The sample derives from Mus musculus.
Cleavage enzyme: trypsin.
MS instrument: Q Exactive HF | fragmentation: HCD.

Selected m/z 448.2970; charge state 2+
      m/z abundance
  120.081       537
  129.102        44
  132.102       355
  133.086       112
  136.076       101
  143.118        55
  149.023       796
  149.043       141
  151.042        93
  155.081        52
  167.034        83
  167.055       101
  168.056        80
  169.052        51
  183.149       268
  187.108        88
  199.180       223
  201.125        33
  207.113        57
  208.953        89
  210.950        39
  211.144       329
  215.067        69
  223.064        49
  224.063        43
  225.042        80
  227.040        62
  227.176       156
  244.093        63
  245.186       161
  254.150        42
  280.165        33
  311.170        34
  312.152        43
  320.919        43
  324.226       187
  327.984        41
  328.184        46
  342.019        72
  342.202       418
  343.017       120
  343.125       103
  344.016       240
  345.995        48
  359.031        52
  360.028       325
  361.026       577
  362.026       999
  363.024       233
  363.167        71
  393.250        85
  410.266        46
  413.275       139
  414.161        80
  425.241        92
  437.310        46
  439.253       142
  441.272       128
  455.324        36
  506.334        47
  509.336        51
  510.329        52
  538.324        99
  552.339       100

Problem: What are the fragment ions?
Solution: 132.102 y1 | 199.180 a2 | 227.176 b2 | 245.186 y2 | 342.202 b3 | 413.275 a4 | 437.310 y4-H2O | 441.272 b4 | 455.324 y4 | 510.329 a5 | 538.324 b5

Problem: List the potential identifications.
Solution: LLDVPILL
Estimated confidence: 0.99
Lower-ranked matches: none

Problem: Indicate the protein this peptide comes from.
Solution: Isochorismatase domain-containing protein 2A (Isoc2a, P85094), residues 50 to 57.